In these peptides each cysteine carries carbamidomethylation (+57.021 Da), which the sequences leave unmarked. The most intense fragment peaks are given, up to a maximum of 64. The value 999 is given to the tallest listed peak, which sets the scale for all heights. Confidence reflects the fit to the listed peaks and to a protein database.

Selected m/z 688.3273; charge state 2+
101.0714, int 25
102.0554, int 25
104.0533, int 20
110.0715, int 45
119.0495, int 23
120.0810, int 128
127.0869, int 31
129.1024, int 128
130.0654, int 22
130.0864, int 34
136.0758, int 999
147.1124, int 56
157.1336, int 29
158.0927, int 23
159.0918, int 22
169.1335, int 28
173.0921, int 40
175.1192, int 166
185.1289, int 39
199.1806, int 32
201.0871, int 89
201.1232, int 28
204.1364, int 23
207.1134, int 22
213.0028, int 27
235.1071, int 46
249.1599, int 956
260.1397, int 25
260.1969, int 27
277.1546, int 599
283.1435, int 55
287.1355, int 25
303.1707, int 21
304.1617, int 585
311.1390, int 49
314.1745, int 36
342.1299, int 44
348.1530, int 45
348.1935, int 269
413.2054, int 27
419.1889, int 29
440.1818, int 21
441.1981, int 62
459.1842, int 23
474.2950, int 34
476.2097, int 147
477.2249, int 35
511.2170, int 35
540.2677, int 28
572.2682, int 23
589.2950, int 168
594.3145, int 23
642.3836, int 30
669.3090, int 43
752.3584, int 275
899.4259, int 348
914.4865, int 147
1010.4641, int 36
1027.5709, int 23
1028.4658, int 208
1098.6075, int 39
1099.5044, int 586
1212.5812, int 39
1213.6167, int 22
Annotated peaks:
ion	m/z
y(1) +R	175.12
y(2) +E	304.16
y(3) +D	419.19
y(4) +G	476.21
y(5) +I	589.30
y(6) +Y	752.36
y(7) +F	899.43
y(8) +E	1028.47
y(9) +A	1099.50
y(10) +L	1212.58
b(2) +YL	277.15
b(3) +A	348.19
y(1)-17	158.09
y(2)-17	287.14
y(4)-17	459.18
y(5)-17	572.27
y(8)-18	1010.46
a(2)	249.16
internal-LA-28	157.13
internal-AE-28	173.09
internal-LA	185.13
internal-AE	201.09
internal-FY-28	283.14
internal-FY	311.14
internal-AEF	348.15
internal-EFY	440.18
internal-AEFY	511.22
imm. E	102.06
imm. F	120.08
imm. Y	136.08
Candidates:
- YLAEFYIGDER	0.99
Formula: C64H90N14O20
Explained intensity: 83%
Bonds covered: 10 of 10
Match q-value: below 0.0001
Species: Dreissena polymorpha
Measured neutral mass: 1374.640 Da
Stretches of unproven order: none
Apparently also in the isolation window: IYALPEDVVEVK [z=2] - y(1) 147.11, y(4) 474.30, y(8) 914.49, y(9) 1027.57, y(10) 1098.61

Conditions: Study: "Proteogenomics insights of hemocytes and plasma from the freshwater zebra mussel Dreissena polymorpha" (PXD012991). The sample analysed here came from Dreissena polymorpha. The proteins had been digested by trypsin. Spectrometer: Q Exactive.